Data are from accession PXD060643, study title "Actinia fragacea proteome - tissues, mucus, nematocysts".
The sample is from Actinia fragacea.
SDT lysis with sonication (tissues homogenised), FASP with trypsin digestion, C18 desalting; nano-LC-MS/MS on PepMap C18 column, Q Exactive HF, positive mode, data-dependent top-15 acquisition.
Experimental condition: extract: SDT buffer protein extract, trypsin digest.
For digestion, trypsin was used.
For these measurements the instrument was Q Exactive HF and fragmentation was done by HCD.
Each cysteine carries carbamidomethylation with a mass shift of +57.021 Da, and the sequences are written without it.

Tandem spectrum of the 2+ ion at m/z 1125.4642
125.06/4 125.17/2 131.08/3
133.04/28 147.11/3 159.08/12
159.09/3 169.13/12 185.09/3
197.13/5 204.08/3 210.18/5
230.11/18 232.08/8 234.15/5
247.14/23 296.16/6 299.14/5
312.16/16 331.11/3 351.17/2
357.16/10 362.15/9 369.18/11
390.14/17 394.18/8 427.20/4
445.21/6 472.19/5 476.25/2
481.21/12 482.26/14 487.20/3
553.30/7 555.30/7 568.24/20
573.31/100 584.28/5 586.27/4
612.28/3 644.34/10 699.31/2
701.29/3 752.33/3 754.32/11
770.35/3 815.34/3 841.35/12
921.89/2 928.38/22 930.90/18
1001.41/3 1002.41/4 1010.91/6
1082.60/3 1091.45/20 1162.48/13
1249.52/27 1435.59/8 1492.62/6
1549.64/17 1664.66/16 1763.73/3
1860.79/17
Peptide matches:
1) SAACPVDGGWSAYSSWSSCSK: 99%
PTMs: only the fixed ones
Elemental formula: C95H136N26O34S2
Mass error: -0.7 ppm
Matched intensity: 65%
Backbone bonds with an ion: 19 of 20
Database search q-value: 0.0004
Source protein: Hemicentin-1-like (LOC116297261, A0A6P8I0R0)
Peptide ends: one end was not made by the enzyme
Order not shown by the fragments: S1-A2
Labelled peaks:
131.08,a(2)
133.04,imm C(cam)
147.11,y(1)
159.08,b(2)
159.09,imm W
169.13,internal PV-CO
197.13,internal PV
204.08,internal AC-CO
230.11,b(3)
232.08,internal AC
234.15,y(2)
312.16,internal PVD
357.16,internal CPV
362.15,a(4)
369.18,internal PVDG
390.14,b(4)
394.18,y(3)
472.19,internal CPVD
481.21,y(4)
487.20,b(5)
568.24,y(5)
586.27,b(6)
612.28,internal PVDGGW
701.29,b(7)
754.32,y(6)
815.34,b(9)
841.35,y(7)
921.89,y(17)-H2O++
928.38,y(8)
930.90,y(17)++
1001.41,b(10)
1010.91,y(18)++
1091.45,y(9)
1162.48,y(10)
1249.52,y(11)
1435.59,y(12)
1492.62,y(13)
1549.64,y(14)
1664.66,y(15)
1763.73,y(16)
1860.79,y(17)